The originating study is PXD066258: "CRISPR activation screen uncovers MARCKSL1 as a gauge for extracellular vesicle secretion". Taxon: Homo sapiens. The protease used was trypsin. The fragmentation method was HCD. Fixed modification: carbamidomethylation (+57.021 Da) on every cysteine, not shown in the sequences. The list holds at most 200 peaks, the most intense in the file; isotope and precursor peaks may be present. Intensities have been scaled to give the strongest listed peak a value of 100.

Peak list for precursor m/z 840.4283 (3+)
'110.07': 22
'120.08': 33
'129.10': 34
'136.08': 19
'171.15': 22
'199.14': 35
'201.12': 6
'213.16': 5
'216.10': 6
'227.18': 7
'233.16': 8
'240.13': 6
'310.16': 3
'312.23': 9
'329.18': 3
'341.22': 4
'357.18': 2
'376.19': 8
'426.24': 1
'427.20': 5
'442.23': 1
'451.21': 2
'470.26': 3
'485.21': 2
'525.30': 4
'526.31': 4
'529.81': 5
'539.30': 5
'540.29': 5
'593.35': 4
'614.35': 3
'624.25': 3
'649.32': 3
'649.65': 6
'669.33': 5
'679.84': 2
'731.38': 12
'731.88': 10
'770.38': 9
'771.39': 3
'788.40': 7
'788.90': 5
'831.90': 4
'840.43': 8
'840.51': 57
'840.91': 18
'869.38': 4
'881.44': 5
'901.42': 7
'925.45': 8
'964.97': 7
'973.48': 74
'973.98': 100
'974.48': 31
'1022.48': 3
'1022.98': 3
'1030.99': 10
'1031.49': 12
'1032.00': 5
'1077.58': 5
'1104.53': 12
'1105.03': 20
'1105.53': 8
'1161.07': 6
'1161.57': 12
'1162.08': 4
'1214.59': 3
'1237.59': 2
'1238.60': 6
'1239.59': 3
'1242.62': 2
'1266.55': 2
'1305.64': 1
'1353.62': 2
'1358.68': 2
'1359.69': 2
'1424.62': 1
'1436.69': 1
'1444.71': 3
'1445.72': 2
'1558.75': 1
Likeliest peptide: VVIFDPSWNPATDAQAVDRVYR (90%)
Mods: none
Precursor error: +1.0 ppm
Explained intensity: 64%
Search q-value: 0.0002
Protein: DNA excision repair protein ERCC-6-like (ERCC6L, Q2NKX8)
Location: 551-572
Fragment assignments:
973.98  y17^2 13C
973.48  y17^2
199.14  b2
120.08  imm(F)
974.48  y17^2 13C2
171.15  a2
1105.03  y19^2 13C
136.08  imm(Y)
731.38  y13^2
1031.49  y18^2 13C
1161.57  y20^2 13C
1104.53  y19^2
1030.99  y18^2
731.88  y13^2 13C
312.23  b3
840.43  parent^3
1105.53  y19^2 13C2
376.19  internal IFD
788.40  y14^2
964.97  y17-NH3^2
1161.07  y20^2
1032.00  y18^2 13C2
213.16  internal VI
788.90  y14^2 13C
539.30  y9^2
1077.58  y9
881.44  y15^2
1162.08  y20^2 13C2
593.35  y4
1022.48  y18-NH3^2
1022.98  y18-NH3^2 13C
1444.71  y13-NH3
1445.72  y13-NH3 13C
485.21  internal PSWN
1558.75  y14-NH3